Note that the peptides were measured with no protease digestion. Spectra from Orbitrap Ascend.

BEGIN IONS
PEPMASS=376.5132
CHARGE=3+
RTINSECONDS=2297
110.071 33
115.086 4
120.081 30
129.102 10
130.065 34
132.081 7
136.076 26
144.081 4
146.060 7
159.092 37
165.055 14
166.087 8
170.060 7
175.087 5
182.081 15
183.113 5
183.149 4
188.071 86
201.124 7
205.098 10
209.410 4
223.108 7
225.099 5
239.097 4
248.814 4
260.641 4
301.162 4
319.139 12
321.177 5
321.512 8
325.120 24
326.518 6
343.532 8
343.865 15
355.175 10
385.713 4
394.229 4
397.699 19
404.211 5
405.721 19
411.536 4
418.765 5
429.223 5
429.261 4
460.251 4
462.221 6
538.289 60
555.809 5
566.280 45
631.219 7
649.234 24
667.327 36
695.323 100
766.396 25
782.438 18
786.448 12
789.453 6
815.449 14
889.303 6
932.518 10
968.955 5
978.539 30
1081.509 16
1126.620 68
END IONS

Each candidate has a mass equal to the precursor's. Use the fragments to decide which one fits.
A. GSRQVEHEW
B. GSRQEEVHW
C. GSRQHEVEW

C - GSRQHEVEW.

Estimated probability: 0.99
Ion assignments: imm(H) (110.071) | imm(W) (159.092) | y1 (205.098) | b3 (301.162) | b7(2+) (397.699) | b4 (429.223) | b8(2+) (462.221) | a5 (538.289) | b5 (566.280) | a6 (667.327) | b6 (695.323)